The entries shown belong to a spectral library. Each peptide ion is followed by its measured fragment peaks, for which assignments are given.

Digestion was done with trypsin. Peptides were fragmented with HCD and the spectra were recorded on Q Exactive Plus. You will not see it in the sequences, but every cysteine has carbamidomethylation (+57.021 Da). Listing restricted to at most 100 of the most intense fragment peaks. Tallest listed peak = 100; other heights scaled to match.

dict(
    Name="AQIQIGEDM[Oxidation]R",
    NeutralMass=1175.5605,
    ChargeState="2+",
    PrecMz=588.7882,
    masses=np.array([84.045,84.081,86.097,86.102,87.056,89.071,92.860,101.071,102.055,110.071,112.087,113.071,115.087,116.071,120.081,129.066,129.102,130.050,130.086,131.081,131.118,133.043,136.076,141.066,141.102,143.118,145.097,147.113,151.084,155.081,157.060,157.133,158.092,159.076,159.091,159.112,166.050,169.097,171.076,171.113,172.108,173.092,175.119,183.076,185.056,185.092,185.128,187.072,187.107,187.144,197.128,200.103,201.124,202.083,204.134,213.087,214.155,215.139,225.124,226.119,242.150,243.134,248.160,258.156,260.124,288.119,290.145,296.159,313.187,322.154,330.214,353.181,370.209,372.224,373.182,395.190,420.220,496.229,500.282,523.721,548.277,559.245,571.320,579.262,623.244,661.363,672.331,718.333,736.328,776.389,777.376,783.356,789.363,800.388,864.386,889.472,890.463,913.471,978.476,1024.442]),
    heights=np.array([20,19,94,3,3,57,7,16,22,6,8,2,3,5,6,8,22,3,7,11,10,3,13,2,3,22,7,10,3,6,6,7,8,37,15,2,13,5,3,16,5,5,28,42,2,6,3,11,2,5,12,100,7,6,6,5,5,6,13,3,17,2,6,37,3,22,3,2,13,18,3,5,2,16,2,3,7,3,3,17,8,19,3,3,20,12,19,8,15,15,8,5,2,8,5,6,2,17,2,6]),
    annotation=["imm(E-H2O)","","imm(L/I)","","","","","imm(Q)","imm(E)","","imm(R-NH3)","","","","","","","","","","","","","","","","","","","","","","y1-NH3","","","","","","","","a2","","y1","b2-NH3","","","","","","","","b2","","","","","","","","","","","","y2-CH4SO","","","","b3-NH3","b3","y2","","","internal QIQ","","y3-CH4SO","","","","","","","y5-CH4SO","","","y5","","y6-CH4SO","","y6","","","","","y7-CH4SO","y7","","","y8-CH4SO","",""]
)
Confidence: very strong, 99%